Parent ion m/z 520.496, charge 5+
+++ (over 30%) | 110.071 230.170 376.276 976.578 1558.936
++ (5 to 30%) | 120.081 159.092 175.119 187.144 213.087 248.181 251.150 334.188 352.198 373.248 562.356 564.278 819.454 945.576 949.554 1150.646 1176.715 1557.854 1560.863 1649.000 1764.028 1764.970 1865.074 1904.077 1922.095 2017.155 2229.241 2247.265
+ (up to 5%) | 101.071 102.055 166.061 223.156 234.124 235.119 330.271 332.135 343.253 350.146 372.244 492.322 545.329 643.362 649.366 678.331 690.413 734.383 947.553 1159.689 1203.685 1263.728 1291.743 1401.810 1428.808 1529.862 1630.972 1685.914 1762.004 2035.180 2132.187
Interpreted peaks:
immonium Q 101.071
immonium E 102.055
immonium H 110.071
immonium W 159.092
a2 187.144
int(PD) 213.087
int(LH-CO) 223.156
intact tag 230.170
int(HP) 235.119
int(LH) 251.150
b3-H2O 334.188
int(HPD) 350.146
b3 352.198
y1 376.276
y2-NH3 545.329
y2 562.356
b5 564.278
y3 690.413
b7 734.383
y4 819.454
int(DK[+229.1629]DK[+229.1629]) 945.576
y5-NH3 1159.689
y5 1176.715
y6 1291.743
y7 1649.000
b12-H2O 1762.004
y8 1764.028
y9 1865.074
y10-H2O 1904.077
y10 1922.095
y11-H2O 2017.155
y11 2035.180
y12-H2O 2132.187
y13-H2O 2229.241
y13 2247.265
Suggested sequence: TLHPDLGTDK[+229.1629]DK[+229.1629]EQWK[+229.1629] [99%]
PTMs: a TMT 6/10/11-plex tag on K10, a TMT 6/10/11-plex tag on K12 and a TMT 6/10/11-plex tag on K16
Elemental formula: C108[13C]12H191N26[15N]3O34
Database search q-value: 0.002
Source protein: L-lactate dehydrogenase A chain (LDHA, P00338)
Species: Homo sapiens
Stretches of unproven order: T1-H3, P4-D5

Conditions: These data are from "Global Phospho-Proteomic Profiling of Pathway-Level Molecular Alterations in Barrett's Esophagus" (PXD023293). The biological material was derived from Homo sapiens. Sample details: material: esophageal biopsy; multiplexed: Barrett's esophagus, paired adjacent normal and non-Barrett's control biopsies. Protein cleavage by trypsin. The mass spectrometer used for acquisition was Q Exactive HF-X. Note that fragments of known charge are reported as if singly charged.